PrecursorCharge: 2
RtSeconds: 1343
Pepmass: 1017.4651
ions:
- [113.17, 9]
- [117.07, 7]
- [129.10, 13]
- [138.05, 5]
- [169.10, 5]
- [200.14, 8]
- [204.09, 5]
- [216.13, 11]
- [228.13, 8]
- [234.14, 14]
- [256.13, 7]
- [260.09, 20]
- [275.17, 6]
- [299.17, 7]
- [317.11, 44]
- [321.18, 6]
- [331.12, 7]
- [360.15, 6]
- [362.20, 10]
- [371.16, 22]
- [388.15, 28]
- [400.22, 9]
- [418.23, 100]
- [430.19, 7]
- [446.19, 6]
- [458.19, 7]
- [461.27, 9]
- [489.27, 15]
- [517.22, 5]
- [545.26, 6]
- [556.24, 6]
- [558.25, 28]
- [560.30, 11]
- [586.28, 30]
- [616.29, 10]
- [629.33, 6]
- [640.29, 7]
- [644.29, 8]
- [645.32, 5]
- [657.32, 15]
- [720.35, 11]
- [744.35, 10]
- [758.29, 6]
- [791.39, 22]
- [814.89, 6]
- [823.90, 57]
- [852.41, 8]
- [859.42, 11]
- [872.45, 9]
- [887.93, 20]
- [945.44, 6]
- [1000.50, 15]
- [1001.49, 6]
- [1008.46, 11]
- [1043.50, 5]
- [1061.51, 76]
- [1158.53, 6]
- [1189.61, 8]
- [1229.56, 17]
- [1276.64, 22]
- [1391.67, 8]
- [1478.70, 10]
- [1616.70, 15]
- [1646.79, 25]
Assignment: [Carbamidomethyl]-SDGAPASDSKPSSTEAAPSSK
Est. probability: 0.85
PTMs: carbamidomethylation on the N-terminus | Molecular formula: C81H132N24O37 | Calculated monoisotopic mass: 2032.9185 Da | Mass error: -1.4 ppm | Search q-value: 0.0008 | From protein: Brain acid soluble protein 1 (BASP1, P80724) | Taxon: Bos taurus | Order taken from the database: P5-A6, P11-E15, S20-K21
Peak labels: 234.14: y2 | 321.18: y3 | 418.23: y4 | 489.27: y5 | 560.30: y6 | 1061.51: y11 | 1189.61: y12 | 1276.64: y13 | 1391.67: y14 | 1478.70: y15 | 1646.79: y17 | 823.90: y17++ | 859.42: y18++ | 887.93: y19++ | 945.44: y20++ | 260.09: b2 | 317.11: b3 | 388.15: b4 | 556.24: b6 | 758.29: b8 | 1616.70: b17 | 129.10: y1-H2O | 216.13: y2-H2O | 400.22: y4-H2O | 1043.50: y11-H2O | 814.89: y17-H2O++ | 117.07: a1 | 360.15: a4 | 1008.46: precursor-H2O++ | 169.10: internal-AP | 256.13: internal-PAS | 371.16: internal-PASD | 458.19: internal-PASDS | 586.28: internal-PASDSK

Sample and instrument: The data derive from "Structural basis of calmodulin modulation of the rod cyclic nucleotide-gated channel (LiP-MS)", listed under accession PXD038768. This one is from Bos taurus. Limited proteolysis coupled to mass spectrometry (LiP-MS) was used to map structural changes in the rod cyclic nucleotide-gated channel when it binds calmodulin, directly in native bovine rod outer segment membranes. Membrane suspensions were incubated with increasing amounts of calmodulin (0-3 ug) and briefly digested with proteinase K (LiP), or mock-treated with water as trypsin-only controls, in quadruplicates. Experimental condition: material: rod outer segment membranes. The digestion used trypsin. Acquisition: HCD on Orbitrap Exploris 480.